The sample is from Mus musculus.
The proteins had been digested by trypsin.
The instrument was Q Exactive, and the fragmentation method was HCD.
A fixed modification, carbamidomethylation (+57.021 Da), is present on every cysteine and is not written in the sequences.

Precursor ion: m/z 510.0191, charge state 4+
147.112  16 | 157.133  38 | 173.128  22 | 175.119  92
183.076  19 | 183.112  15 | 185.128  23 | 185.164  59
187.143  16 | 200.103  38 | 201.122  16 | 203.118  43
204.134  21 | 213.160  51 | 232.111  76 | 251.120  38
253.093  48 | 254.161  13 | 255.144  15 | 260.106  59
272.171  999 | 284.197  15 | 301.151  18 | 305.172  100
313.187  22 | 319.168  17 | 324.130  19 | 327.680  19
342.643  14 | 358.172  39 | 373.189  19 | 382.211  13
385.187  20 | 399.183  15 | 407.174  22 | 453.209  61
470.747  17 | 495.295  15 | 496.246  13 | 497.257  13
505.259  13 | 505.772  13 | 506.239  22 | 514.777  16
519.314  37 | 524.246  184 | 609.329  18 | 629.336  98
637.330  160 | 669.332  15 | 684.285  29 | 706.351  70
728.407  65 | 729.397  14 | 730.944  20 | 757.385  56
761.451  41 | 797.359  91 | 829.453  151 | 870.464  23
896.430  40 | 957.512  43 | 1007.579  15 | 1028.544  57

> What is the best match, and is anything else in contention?
1. SLHDALCVLAQTVK(+114.04)DPR (confidence 0.99)

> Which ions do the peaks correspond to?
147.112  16 [?] | 157.133  38 [internal AL-CO] | 173.128  22 [a2] | 175.119  92 [y1]
183.076  19 [?] | 183.112  15 [b2-H2O] | 185.128  23 [internal AL] | 185.164  59 [internal VL-CO]
187.143  16 [?] | 200.103  38 [internal AQ] | 201.122  16 [b2] | 203.118  43 [?]
204.134  21 [?] | 213.160  51 [internal VL] | 232.111  76 [internal CV-CO] | 251.120  38 [?]
253.093  48 [internal HD] | 254.161  13 [y2-H2O] | 255.144  15 [y2-NH3] | 260.106  59 [internal CV]
272.171  999 [y2] | 284.197  15 [internal VLA] | 301.151  18 [internal AQT] | 305.172  100 [?]
313.187  22 [internal LAQ] | 319.168  17 [b6^2] | 324.130  19 [internal HDA] | 327.680  19 [?]
342.643  14 [?] | 358.172  39 [internal K(+114.04)D] | 373.189  19 [internal LCV] | 382.211  13 [?]
385.187  20 [?] | 399.183  15 [b7^2] | 407.174  22 [?] | 453.209  61 [b4]
470.747  17 [y7-NH3^2] | 495.295  15 [?] | 496.246  13 [?] | 497.257  13 [?]
505.259  13 [b9^2] | 505.772  13 [?] | 506.239  22 [b5-H2O] | 514.777  16 [y8^2]
519.314  37 [?] | 524.246  184 [b5] | 609.329  18 [?] | 629.336  98 [y4]
637.330  160 [b6] | 669.332  15 [?] | 684.285  29 [?] | 706.351  70 [?]
728.407  65 [y5] | 729.397  14 [?] | 730.944  20 [?] | 757.385  56 [?]
761.451  41 [?] | 797.359  91 [b7] | 829.453  151 [y6] | 870.464  23 [?]
896.430  40 [b8] | 957.512  43 [y7] | 1007.579  15 [?] | 1028.544  57 [y8]

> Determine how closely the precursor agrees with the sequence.
The calculated m/z is 510.0191, so the error is 0.0 ppm.

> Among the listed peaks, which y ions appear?
y1, y2, y4, y5, y6, y7 and y8.

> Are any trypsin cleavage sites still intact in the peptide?
Missed cleavages: none.